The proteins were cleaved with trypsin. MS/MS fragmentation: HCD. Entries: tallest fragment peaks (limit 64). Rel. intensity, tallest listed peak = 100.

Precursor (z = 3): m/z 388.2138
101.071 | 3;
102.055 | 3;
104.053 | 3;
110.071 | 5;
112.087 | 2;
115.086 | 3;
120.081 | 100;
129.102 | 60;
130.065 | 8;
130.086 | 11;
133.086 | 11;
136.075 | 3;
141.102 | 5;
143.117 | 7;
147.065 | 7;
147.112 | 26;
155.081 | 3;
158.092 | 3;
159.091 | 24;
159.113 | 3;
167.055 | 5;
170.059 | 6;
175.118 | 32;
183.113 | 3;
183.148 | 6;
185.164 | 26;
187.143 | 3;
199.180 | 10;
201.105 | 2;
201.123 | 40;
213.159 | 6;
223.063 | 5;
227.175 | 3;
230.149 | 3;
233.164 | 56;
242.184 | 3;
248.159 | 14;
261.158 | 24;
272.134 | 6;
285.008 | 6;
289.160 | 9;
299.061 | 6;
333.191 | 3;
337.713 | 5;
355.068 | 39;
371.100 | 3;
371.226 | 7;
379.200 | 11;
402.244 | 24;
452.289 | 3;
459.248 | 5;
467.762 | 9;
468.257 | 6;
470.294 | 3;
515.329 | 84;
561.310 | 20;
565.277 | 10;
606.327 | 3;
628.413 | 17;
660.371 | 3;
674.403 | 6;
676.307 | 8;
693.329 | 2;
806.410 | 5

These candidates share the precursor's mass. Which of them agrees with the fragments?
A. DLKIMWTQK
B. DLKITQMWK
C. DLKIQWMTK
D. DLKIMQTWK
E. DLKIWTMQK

Select C (DLKIQWMTK). Matched b and y ion counts: 5 for A, 6 for B, 8 for C, 6 for D and 5 for E.

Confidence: 99%
Ion assignments:
147.112: y1
248.159: y2
379.200: y3
565.277: y4
693.329: y5
806.410: y6
467.762: y7^2
470.294: b4
129.102: y1-18
130.086: y1-17
230.149: y2-18
676.307: y5-17
459.248: y7-17^2
452.289: b4-18
201.123: a2
101.071: Imm-Q
104.053: Imm-M
159.091: Imm-W